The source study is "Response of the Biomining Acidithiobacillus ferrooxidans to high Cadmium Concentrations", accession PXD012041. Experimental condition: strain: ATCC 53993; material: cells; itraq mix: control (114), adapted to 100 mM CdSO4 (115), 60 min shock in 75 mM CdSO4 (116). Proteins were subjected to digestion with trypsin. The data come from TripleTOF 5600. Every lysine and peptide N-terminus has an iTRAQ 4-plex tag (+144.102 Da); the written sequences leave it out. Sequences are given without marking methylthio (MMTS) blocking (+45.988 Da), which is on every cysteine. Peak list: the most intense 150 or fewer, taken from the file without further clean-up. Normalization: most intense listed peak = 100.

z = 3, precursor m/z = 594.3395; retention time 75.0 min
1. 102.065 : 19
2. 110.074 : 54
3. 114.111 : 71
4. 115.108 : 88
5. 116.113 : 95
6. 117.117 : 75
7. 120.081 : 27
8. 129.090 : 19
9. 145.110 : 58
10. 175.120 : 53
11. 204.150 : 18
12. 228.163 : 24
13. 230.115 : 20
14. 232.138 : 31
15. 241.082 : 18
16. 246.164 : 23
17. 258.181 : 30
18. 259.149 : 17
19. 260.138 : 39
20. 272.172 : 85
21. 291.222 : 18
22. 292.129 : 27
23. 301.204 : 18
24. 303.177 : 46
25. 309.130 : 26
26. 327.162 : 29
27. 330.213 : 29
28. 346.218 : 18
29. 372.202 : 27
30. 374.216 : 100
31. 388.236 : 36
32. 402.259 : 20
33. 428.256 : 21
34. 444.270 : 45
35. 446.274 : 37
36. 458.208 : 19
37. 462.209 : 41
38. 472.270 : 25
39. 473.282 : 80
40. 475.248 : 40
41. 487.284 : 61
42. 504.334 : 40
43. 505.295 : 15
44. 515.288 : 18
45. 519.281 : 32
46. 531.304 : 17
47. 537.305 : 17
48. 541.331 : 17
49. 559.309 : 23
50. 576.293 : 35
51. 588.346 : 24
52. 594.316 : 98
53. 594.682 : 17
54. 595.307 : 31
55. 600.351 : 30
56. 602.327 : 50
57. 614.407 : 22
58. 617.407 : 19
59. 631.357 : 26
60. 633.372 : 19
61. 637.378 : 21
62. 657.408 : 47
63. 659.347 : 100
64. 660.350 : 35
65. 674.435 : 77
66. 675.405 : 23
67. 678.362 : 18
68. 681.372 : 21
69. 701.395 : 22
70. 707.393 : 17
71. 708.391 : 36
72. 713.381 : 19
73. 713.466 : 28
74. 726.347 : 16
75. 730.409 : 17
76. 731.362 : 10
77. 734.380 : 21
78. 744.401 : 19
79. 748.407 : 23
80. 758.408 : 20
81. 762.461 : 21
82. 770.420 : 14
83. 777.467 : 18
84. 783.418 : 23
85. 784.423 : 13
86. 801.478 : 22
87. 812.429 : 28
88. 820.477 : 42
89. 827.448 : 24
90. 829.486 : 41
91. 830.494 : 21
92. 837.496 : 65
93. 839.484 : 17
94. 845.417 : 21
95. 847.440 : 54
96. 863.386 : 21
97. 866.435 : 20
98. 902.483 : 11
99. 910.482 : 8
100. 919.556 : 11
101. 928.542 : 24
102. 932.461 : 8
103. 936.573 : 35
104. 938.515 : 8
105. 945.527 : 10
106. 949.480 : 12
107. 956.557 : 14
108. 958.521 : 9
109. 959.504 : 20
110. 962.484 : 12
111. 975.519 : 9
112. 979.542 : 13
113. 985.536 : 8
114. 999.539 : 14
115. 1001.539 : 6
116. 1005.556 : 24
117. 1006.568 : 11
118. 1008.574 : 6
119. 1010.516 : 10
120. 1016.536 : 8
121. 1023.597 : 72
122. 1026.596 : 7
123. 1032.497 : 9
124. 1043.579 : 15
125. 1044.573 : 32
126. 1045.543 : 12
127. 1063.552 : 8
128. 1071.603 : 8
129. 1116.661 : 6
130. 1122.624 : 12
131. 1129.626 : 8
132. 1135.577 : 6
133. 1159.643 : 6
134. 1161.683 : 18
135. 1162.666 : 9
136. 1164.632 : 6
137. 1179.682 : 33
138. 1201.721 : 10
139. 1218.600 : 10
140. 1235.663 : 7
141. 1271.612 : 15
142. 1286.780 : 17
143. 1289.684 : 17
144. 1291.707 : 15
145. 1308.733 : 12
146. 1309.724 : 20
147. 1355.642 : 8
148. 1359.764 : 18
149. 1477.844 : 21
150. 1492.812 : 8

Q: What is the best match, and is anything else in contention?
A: {"SAAVEGVSVYGLGKR": "very strong, 99%"}

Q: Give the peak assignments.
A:
175.120: y1
504.334: y3
617.407: y4
674.435: y5
837.496: y6
936.573: y7
1023.597: y8
1179.682: y10
1308.733: y11
232.138: b1
303.177: b2
374.216: b3
473.282: b4
602.327: b5
659.347: b6
758.408: b7
657.408: y5-NH3
820.477: y6-NH3
919.556: y7-NH3
1161.683: y10-H2O
1162.666: y10-NH3
1291.707: y11-NH3
827.448: b8-H2O
204.150: a1
346.218: a3
588.346: precursor-H2O+++
145.110: whole tag
114.111: reporter
115.108: reporter
116.113: reporter
117.117: reporter
660.350: b6 iso1

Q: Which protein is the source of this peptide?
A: Cobyrinic acid a,c-diamide synthase (DN052_07785, A0A2W1KPH8), residues 179 to 193.

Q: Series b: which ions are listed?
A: b1, b2, b3, b4, b5, b6 and b7.

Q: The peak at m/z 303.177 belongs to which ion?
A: m/z 303.177 is assigned as b2, that is, the first 2 residues (SA), charge 1+.

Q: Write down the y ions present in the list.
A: y1, y3, y4, y5, y6, y7, y8, y10 and y11.